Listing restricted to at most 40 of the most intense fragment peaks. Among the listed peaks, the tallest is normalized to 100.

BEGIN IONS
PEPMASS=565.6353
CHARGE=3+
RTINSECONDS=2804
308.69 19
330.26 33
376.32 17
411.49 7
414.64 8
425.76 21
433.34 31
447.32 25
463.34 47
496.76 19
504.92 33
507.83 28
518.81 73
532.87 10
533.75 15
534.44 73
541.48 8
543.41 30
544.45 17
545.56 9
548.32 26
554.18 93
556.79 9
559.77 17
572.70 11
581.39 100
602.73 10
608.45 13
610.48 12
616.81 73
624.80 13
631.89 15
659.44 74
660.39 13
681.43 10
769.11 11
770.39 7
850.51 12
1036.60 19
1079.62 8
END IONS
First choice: [TMT6plex]-RDDAYWPEGK[TMT6plex]
Confidence: confident
PTMs: a TMT 6/10/11-plex tag on the N-terminus and a TMT 6/10/11-plex tag on K10
Chemical formula: C71[13C]8H117N17[15N]2O22
Mass error: +0.7 ppm
Explained intensity: 35%
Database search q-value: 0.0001
From protein: Scaffold attachment factor B2 (SAFB2, Q14151)
Species: Homo sapiens
Order not shown by the fragments: R1-D3, P7-E8
Marked peaks:
y1	376.32
y2	433.34
y4	659.44
y4++	330.26
y6++	504.92
y7	1079.62
b3++	308.69
b5	850.51
b5++	425.76
b6	1036.60
b6++	518.81
b8++	631.89
p-H2O+++	559.77

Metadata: The specimen is from Homo sapiens. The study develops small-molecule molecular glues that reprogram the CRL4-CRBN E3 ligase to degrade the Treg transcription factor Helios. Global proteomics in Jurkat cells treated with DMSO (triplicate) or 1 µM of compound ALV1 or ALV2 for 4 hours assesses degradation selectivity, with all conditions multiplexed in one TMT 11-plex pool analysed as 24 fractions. Conditions of this sample: run type: fraction series; strain: Jurkat; material: cells; health: T-cell acute lymphoblastic leukemia cell line; time: 4 hours; tmt channels: vehicle (DMSO) x3, ALV1 1 µM, ALV2 1 µM; fraction: 17. Enzyme: trypsin. Instrument: Orbitrap Fusion Lumos (fragmentation by CID). Fragment tolerance: 0.5 m/z.